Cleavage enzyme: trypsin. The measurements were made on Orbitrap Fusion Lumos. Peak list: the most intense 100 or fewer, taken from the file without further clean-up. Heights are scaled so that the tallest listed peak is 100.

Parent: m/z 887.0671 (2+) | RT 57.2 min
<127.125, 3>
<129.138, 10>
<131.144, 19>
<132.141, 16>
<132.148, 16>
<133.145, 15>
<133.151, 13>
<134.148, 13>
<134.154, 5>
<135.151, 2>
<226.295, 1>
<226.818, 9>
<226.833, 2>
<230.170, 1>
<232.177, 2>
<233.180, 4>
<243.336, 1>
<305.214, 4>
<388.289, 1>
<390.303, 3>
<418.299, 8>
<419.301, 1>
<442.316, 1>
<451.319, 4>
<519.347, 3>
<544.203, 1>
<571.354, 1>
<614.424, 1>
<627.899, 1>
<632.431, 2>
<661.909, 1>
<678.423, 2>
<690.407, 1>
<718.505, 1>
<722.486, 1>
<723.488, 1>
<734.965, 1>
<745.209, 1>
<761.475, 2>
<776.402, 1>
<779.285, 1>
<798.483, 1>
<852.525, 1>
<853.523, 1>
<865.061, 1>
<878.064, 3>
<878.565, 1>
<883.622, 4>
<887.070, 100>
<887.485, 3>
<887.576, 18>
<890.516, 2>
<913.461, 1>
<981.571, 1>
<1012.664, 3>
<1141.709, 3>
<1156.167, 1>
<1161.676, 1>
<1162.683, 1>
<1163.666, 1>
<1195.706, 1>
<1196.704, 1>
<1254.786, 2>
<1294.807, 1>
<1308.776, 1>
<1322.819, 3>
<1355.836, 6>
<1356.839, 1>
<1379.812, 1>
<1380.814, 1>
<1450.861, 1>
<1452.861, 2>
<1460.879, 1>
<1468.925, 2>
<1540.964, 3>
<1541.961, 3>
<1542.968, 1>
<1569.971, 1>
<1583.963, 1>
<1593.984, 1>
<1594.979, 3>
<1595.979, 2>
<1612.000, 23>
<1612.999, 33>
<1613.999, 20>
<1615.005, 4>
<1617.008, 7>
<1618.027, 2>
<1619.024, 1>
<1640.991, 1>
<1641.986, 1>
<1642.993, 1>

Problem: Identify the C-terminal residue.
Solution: Residue: lysine (K).

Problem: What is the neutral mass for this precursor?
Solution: Neutral mass = 2 × (m/z − 1.00728) = 1772.120 Da.

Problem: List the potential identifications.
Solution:
  (tmtpro)-ITLEEK(tmtpro)K(tmtpro): 99%

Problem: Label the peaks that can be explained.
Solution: 127.125 tag reporter, 129.138 tag reporter, 131.144 tag reporter, 132.141 tag reporter, 132.148 tag reporter, 133.145 tag reporter, 133.151 tag reporter, 134.148 tag reporter, 134.154 tag reporter, 135.151 tag reporter, 305.214 tag ion, 390.303 a1, 418.299 b1, 419.301 b1 M+1, 451.319 y1, 519.347 b2, 571.354 y4 2+, 614.424 b3-H2O, 627.899 y5 2+, 632.431 b3, 661.909 b6 2+, 678.423 y6 2+, 761.475 b4, 878.064 parent-H2O 2+, 878.565 parent-H2O 2+ M+1, 883.622 y2, 887.070 parent 2+, 887.576 parent 2+ M+1, 890.516 b5, 1012.664 y3, 1141.709 y4, 1254.786 y5, 1322.819 b6, 1355.836 y6, 1356.839 y6 M+1

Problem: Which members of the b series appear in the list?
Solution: b1, b2, b3, b4, b5 and b6.

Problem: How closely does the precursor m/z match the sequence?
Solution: Expected m/z 887.0687; deviation -1.8 ppm.

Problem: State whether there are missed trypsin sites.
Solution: The peptide has 1, after K6.

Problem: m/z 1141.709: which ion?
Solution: The ion y4 gives the peak at m/z 1141.709; it corresponds to the last 4 residues (EEKK), charge 1+.